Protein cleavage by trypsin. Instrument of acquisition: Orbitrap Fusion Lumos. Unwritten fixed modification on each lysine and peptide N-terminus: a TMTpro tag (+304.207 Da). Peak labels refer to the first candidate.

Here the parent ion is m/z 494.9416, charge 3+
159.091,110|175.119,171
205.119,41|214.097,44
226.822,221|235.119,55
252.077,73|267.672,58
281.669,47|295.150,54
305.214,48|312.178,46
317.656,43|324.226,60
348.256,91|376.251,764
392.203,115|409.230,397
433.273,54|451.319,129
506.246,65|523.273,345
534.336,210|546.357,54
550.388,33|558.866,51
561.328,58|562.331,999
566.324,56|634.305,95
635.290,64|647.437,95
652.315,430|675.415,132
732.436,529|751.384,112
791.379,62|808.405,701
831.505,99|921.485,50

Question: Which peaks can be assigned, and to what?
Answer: y1 +R 175.119 | y2 +H 312.178 | y3 +P 409.230 | y3++ 205.119 | y4 +N 523.273 | y5 +E 652.315 | y6 +V 751.384 | y7 +G 808.405 | y8 +I 921.485 | b1 +A 376.251 | b2 +W 562.331 | b3 +I 675.415 | b4 +G 732.436 | b5 +V 831.505 | y2-NH3 295.150 | y3-NH3 392.203 | y4-NH3 506.246 | y5-H2O 634.305 | y5-NH3 635.290 | y5-H2O++ 317.656 | y7-NH3 791.379 | a1 348.256 | a2 534.336 | internal PH 235.119 | imm W 159.091 | tag ion 305.214

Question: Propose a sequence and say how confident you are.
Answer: AWIGVENPHR (0.99)

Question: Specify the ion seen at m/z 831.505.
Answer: m/z 831.505 is assigned as b5, that is, the first 5 residues (AWIGV), charge 1+.

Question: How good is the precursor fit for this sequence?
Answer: Error in ppm: -2.3 (calculated m/z 494.9427).

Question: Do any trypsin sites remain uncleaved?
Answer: Missed sites: 0.